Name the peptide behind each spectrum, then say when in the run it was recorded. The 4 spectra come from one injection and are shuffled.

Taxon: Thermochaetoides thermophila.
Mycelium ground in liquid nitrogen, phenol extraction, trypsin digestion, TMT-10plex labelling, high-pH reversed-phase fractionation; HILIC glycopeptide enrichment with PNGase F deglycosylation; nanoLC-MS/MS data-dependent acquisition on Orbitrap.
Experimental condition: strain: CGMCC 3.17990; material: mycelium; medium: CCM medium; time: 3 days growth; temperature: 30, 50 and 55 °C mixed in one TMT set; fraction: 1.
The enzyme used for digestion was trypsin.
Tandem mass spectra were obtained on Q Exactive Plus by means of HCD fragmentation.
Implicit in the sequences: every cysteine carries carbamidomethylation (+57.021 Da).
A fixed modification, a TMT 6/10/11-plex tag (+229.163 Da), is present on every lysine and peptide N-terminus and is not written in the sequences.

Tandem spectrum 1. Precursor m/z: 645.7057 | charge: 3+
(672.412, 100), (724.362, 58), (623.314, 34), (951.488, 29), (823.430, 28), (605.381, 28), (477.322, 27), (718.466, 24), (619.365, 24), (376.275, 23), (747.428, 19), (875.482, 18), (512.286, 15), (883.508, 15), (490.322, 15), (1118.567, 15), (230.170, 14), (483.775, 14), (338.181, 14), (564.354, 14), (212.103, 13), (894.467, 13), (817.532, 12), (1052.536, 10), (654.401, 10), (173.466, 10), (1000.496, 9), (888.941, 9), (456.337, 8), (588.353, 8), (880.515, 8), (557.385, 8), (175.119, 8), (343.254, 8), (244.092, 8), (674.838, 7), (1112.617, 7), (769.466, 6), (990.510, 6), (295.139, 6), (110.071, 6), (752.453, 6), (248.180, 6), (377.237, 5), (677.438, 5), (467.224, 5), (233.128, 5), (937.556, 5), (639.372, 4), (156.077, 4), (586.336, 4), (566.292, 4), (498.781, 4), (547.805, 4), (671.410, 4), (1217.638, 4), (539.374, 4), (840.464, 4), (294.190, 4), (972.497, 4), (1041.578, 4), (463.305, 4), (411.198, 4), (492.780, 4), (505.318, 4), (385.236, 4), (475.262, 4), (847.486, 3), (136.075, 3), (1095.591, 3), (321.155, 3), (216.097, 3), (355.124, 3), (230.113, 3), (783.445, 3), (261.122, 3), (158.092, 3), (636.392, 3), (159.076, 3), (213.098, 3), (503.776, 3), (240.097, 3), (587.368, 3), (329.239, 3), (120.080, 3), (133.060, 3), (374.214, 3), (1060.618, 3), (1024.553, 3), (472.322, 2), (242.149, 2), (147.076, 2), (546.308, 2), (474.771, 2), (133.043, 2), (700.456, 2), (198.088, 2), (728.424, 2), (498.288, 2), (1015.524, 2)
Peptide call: FLEQQN(deam)QVLQTK
Reliability: 90%
Assignments: 120.08 immonium F, 230.17 tag ion, 294.19 y3-H2O 2+, 376.28 y1, 377.24 b1, 477.32 y2, 490.32 b2, 587.37 y3-H2O, 588.35 y3-NH3, 605.38 y3, 619.37 b3, 700.46 y4-H2O, 718.47 y4, 747.43 b4, 817.53 y5, 847.49 a5, 875.48 b5, 972.50 b6-H2O, 990.51 b6, 1060.62 y7, 1118.57 b7, 1217.64 b8
Eluted at 23.7 min

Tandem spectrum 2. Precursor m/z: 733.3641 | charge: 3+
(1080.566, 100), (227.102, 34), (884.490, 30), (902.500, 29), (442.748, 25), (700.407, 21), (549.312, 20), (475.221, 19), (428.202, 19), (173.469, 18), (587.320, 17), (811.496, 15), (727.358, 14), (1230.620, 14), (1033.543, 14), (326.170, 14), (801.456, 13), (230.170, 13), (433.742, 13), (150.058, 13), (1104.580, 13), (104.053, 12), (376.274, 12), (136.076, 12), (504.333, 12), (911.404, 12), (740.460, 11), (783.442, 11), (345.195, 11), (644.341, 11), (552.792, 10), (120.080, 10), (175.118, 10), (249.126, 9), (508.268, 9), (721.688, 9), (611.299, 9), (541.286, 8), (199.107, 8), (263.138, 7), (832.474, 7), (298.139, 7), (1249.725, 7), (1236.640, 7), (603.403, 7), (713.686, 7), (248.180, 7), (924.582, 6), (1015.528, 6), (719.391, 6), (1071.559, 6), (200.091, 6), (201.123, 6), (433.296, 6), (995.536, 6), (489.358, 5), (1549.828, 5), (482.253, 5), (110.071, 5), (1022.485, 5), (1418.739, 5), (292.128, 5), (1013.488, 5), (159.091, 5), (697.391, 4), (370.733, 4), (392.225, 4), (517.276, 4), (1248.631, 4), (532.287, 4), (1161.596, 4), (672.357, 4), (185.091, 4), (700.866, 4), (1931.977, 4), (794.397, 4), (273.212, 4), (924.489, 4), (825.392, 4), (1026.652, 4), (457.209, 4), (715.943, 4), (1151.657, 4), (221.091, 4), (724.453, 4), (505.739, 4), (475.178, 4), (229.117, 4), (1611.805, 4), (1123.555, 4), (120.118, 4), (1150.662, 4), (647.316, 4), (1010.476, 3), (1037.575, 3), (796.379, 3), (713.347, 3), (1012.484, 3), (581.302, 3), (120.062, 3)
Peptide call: DELLTTMAGSLGYAAPEVM
Reliability: 99%
Assignments: 104.05 immonium M, 136.08 immonium Y, 150.06 y1, 230.17 tag ion, 249.13 y2, 292.13 int GYA, 298.14 int APE, 326.17 int PEV, 345.20 b1, 457.21 y4-H2O, 475.22 y4, 587.32 b3, 700.41 b4, 727.36 precursor-H2O 3+, 783.44 b5-H2O, 801.46 b5, 884.49 b6-H2O, 902.50 b6, 1015.53 b7-H2O, 1033.54 b7, 1104.58 b8, 1161.60 b9, 1230.62 b10-H2O, 1248.63 b10, 1418.74 b12, 1931.98 b17-H2O
Eluted at 36.0 min

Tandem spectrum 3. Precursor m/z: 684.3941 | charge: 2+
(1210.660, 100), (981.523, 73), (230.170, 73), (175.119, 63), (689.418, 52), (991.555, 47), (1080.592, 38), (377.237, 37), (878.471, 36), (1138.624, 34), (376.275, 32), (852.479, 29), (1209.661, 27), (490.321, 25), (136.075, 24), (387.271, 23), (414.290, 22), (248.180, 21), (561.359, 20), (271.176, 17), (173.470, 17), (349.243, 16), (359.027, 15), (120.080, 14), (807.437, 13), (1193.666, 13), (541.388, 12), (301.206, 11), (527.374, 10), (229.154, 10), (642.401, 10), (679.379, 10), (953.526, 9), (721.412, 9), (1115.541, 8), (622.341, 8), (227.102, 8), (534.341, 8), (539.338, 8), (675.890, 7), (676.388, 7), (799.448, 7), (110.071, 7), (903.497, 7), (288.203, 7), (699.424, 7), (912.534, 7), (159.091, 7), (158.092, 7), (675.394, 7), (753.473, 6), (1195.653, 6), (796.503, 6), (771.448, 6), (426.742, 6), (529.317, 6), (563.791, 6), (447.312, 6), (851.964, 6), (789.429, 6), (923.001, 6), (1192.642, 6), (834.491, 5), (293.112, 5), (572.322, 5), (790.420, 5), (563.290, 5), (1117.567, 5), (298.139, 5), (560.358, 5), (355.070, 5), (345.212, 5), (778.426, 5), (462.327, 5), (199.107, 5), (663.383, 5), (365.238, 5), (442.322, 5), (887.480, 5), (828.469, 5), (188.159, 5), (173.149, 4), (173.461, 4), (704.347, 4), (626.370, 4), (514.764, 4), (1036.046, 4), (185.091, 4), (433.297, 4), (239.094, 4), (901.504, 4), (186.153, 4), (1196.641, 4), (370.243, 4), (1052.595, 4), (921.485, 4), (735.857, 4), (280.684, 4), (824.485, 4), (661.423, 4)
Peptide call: FLAQYEVLR
Reliability: 99%
Assignments: 120.08 immonium F, 136.08 immonium Y, 158.09 y1-NH3, 175.12 y1, 230.17 tag ion, 271.18 y2-NH3, 288.20 y2, 293.11 int YE, 349.24 a1, 370.24 y3-NH3, 377.24 b1, 387.27 y3, 462.33 a2, 490.32 b2, 561.36 b3, 661.42 a4, 675.39 precursor-H2O 2+, 675.89 precursor-NH3 2+, 676.39 precursor-NH3 2+ isotope, 679.38 y5, 689.42 b4, 789.43 y6-H2O, 807.44 y6, 824.49 a5, 852.48 b5, 878.47 y7, 953.53 a6, 981.52 b6, 991.56 y8, 1052.60 a7, 1080.59 b7, 1193.67 b8
Eluted at 28.5 min

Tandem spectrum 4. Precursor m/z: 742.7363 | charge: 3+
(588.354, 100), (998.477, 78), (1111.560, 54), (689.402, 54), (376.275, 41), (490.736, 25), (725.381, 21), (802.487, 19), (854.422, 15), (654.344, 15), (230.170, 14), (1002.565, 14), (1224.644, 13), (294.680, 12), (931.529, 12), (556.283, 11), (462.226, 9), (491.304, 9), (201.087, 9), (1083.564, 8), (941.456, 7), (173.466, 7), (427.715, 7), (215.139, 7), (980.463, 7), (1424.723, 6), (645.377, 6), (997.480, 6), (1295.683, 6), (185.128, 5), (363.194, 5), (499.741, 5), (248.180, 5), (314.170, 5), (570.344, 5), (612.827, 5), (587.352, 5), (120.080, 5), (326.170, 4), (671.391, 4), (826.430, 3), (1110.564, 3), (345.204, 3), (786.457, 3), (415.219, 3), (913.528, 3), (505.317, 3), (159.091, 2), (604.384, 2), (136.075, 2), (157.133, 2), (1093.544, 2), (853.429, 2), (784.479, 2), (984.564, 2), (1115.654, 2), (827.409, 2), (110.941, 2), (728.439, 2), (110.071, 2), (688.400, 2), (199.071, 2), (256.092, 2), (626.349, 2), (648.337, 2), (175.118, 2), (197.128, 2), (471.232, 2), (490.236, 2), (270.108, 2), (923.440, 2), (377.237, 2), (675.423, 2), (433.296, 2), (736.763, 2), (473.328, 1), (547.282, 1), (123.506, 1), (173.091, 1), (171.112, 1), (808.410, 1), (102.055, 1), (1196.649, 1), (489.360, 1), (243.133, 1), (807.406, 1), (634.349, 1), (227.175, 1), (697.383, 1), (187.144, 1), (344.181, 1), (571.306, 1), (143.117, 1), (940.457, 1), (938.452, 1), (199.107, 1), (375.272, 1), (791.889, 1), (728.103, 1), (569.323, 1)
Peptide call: FGGYAQ(deam)SGLLAEITPDK
Reliability: 99%
Assignments: 102.06 immonium E, 120.08 immonium F, 136.08 immonium Y, 143.12 int GL-CO, 157.13 int LA-CO, 171.11 int GL, 173.09 int AQ(deam)-CO, 185.13 int LA, 187.14 int IT-CO, 197.13 int IT-H2O, 199.11 int TP, 201.09 int AQ(deam), 215.14 int IT, 227.18 int LL, 230.17 tag ion, 243.13 int EI, 294.68 y3 2+, 314.17 int LAE, 326.17 int EIT-H2O, 344.18 int EIT, 345.20 y4 2+, 376.28 y1, 377.24 b1, 415.22 int AEIT, 491.30 y2, 570.34 y3-H2O, 588.35 y3, 626.35 a4, 654.34 b4, 671.39 y4-H2O, 689.40 y4, 697.38 a5, 725.38 b5, 784.48 y5-H2O, 802.49 y5, 826.43 a6, 854.42 b6, 923.44 b7-H2O, 931.53 y6, 941.46 b7, 980.46 b8-H2O, 984.56 y7-H2O, 998.48 b8, 1002.57 y7, 1083.56 a9, 1093.54 b9-H2O, 1111.56 b9, 1115.65 y8, 1196.65 a10, 1224.64 b10, 1295.68 b11, 1424.72 b12
Eluted at 32.6 min